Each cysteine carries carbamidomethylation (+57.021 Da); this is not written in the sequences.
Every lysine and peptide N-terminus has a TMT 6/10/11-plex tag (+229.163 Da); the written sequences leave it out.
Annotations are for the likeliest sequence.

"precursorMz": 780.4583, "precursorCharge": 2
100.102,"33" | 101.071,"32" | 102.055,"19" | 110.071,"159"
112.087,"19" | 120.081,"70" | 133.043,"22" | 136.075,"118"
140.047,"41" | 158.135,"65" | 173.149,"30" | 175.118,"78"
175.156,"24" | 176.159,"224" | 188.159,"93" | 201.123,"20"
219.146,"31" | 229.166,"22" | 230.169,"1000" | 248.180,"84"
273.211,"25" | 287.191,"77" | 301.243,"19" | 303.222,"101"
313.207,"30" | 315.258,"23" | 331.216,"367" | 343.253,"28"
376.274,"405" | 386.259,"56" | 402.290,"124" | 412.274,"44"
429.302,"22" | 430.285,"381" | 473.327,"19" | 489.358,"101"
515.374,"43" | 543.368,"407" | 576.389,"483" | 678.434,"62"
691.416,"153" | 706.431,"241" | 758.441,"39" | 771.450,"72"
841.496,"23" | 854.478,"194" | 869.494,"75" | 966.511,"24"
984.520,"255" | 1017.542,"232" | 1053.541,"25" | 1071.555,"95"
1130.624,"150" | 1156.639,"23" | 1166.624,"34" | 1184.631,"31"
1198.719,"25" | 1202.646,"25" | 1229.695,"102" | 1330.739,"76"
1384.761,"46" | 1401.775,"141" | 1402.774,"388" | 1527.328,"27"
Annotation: 136.075 = imm Y | 201.123 = int. SL | 230.169 = whole tag | 303.222 = a1 | 331.216 = b1 | 376.274 = y1 | 402.290 = a2 | 412.274 = b2-H2O | 430.285 = b2 | 489.358 = y2 | 515.374 = a3 | 543.368 = b3 | 576.389 = y3 | 678.434 = a4 | 691.416 = y4 | 706.431 = b4 | 771.450 = precursor-H2O^2 | 841.496 = a5 | 854.478 = y5 | 869.494 = b5 | 966.511 = b6-H2O | 984.520 = b6 | 1017.542 = y6 | 1053.541 = b7-H2O | 1071.555 = b7 | 1130.624 = y7 | 1156.639 = a8 | 1166.624 = b8-H2O | 1184.631 = b8 | 1229.695 = y8
Proposed peptide: TVLYYDSLK (confident, 99%)
Molecular formula: C68[13C]8H120N12[15N]2O20; Mass error: +0.5 ppm; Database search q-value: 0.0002; Protein: Ubiquitin-like protease family profile domain-containing protein (NEMVEDRAFT_v1g158777, A7RHN4); Location: 120-128; Taxon: Nematostella vectensis; Residues whose order the peaks leave open: none

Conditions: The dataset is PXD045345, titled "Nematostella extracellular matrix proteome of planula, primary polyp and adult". Taxonomy: Nematostella vectensis. Experimental condition: material: decellularized mesoglea (extracellular matrix). The proteins were cleaved with trypsin. Instrument for these spectra: Q Exactive.